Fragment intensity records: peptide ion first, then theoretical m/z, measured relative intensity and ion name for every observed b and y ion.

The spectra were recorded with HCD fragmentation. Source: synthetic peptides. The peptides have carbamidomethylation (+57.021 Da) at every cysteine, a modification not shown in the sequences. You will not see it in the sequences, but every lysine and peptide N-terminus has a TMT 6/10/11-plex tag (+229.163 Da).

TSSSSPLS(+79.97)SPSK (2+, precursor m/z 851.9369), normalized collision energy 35
1. 331.218|410 <b1>
2. 376.276|610 <y1>
3. 418.250|290 <b2>
4. 463.308|80 <y2>
5. 505.282|290 <b3>
6. 560.361|1000 <y3>
7. 592.314|500 <b4>
8. 647.393|500 <y4>
9. 679.346|960 <b5>
10. 889.483|170 <b7>

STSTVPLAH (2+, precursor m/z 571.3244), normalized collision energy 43
1. 156.077|1000 <y1>
2. 227.114|150 <y2>
3. 317.202|50 <b1>
4. 418.250|50 <b2>
5. 437.251|30 <y4>
6. 505.282|110 <b3>
7. 606.330|450 <b4>
8. 705.398|350 <b5>
9. 802.451|30 <b6>
10. 915.535|40 <b7>
11. 986.572|10 <b8>

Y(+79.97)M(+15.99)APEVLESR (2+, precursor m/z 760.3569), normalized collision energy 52
1. 175.119|740 <y1>
2. 262.151|1000 <y2>
3. 391.194|80 <y3>
4. 473.200|550 <b1>
5. 504.278|80 <y4>
6. 603.346|160 <y5>
7. 620.235|70 <b2>
8. 691.272|70 <b3>
9. 732.389|20 <y6>
10. 829.441|70 <y7>
11. 900.479|40 <y8>

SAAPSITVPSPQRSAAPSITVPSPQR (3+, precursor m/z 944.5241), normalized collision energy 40
1. 175.119|380 <y1>
2. 303.178|20 <y2>
3. 317.202|490 <b1>
4. 388.239|870 <b2>
5. 400.230|170 <y3>
6. 459.276|1000 <b3>
7. 487.262|40 <y4>
8. 556.329|30 <b4>
9. 584.315|360 <y5>
10. 643.361|360 <b5>
11. 683.383|100 <y6>
12. 733.907|20 <y14++>
13. 756.445|230 <b6>
14. 761.433|30 <b13++>
15. 784.431|110 <y7>
16. 840.468|110 <b15++>
17. 846.463|70 <y16++>
18. 857.493|320 <b7>
19. 875.986|60 <b16++>
20. 889.979|10 <y17++>
21. 897.515|50 <y8>
22. 924.512|30 <b17++>
23. 938.505|250 <y18++>
24. 956.561|200 <b8>
25. 968.029|70 <b18++>
26. 984.547|40 <y9>
27. 988.040|50 <y19++>
28. 1024.571|50 <b19++>
29. 1038.563|70 <y20++>
30. 1075.094|60 <b20++>
31. 1081.600|370 <y10>
32. 1095.105|20 <y21++>
33. 1124.629|30 <b21++>
34. 1138.621|20 <y22++>
35. 1140.646|50 <b10>
36. 1152.637|140 <y11>
37. 1173.155|30 <b22++>
38. 1187.148|200 <y23++>
39. 1222.666|70 <y24++>
40. 1223.674|190 <y12>
41. 1258.185|60 <y25++>
42. 1310.706|170 <y13>
43. 1329.227|60 <b25++>
44. 1365.758|10 <b12>
45. 1691.919|10 <y16>

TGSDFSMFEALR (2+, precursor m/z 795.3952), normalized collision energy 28
1. 175.119|620 <y1>
2. 288.203|40 <y2>
3. 331.218|290 <b1>
4. 359.240|520 <y3>
5. 388.239|90 <b2>
6. 475.271|90 <b3>
7. 488.283|30 <y4>
8. 590.298|1000 <b4>
9. 635.351|60 <y5>
10. 737.367|110 <b5>
11. 766.392|40 <y6>
12. 824.399|160 <b6>
13. 853.424|120 <y7>
14. 955.439|260 <b7>
15. 1000.492|730 <y8>
16. 1102.508|100 <b8>
17. 1202.551|60 <y10>
18. 1231.550|240 <b9>
19. 1259.573|180 <y11>
20. 1302.587|170 <b10>
21. 1415.671|140 <b11>

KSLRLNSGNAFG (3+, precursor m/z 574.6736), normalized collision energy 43
1. 223.108|400 <y2>
2. 294.218|40 <b1++>
3. 337.734|40 <b2++>
4. 394.276|70 <b3++>
5. 472.326|90 <b4++>
6. 528.868|30 <b5++>
7. 585.890|50 <b6++>
8. 587.428|50 <b1>
9. 629.406|70 <b7++>
10. 657.917|360 <b8++>
11. 674.460|20 <b2>
12. 714.938|1000 <b9++>
13. 750.457|30 <b10++>
14. 787.544|10 <b3>